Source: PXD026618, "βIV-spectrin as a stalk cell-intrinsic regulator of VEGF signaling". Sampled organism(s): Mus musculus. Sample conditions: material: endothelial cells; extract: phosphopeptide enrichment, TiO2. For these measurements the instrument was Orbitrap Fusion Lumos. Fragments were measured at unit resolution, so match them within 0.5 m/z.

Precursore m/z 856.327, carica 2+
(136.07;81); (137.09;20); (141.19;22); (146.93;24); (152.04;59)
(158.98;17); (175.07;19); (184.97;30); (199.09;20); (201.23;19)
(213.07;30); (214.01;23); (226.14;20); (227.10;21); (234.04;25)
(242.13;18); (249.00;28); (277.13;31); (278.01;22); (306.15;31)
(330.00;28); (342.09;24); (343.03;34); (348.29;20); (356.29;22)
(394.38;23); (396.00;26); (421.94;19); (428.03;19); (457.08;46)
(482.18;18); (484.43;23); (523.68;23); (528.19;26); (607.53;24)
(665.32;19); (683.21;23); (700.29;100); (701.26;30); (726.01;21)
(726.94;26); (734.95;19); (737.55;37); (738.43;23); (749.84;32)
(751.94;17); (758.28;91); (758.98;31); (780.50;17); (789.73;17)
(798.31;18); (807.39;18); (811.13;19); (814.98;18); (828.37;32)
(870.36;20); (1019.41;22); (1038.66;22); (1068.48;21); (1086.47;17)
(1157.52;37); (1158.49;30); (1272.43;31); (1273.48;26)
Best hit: DPEDAEEQPMEVS(+79.97)R (0.99)
Formula: C65H103N18O32PS; Theoretical neutral mass: 1710.6444 Da; Protein match: Condensin-2 complex subunit H2 (Ncaph2, Q8BSP2); Location: 219-232; Observed mass: 1710.639 Da
Fragment annotation: y1 = 175.07, a2 = 184.97, b2 = 213.07, y2 or b3 = 342.09, y3-H3PO4 = 343.03, b4 = 457.08, b5 = 528.19, y5-H2O = 683.21, y6-H3PO4 = 700.29, y13-H3PO4 2+ = 749.84, y6 = 798.31, precursor-H3PO4 2+ = 807.39, y7-H3PO4 = 828.37, y9-H3PO4 = 1086.47, y10-H3PO4 = 1157.52, y10-H3PO4 13C = 1158.49, y11-H3PO4 = 1272.43, y11-H3PO4 13C = 1273.48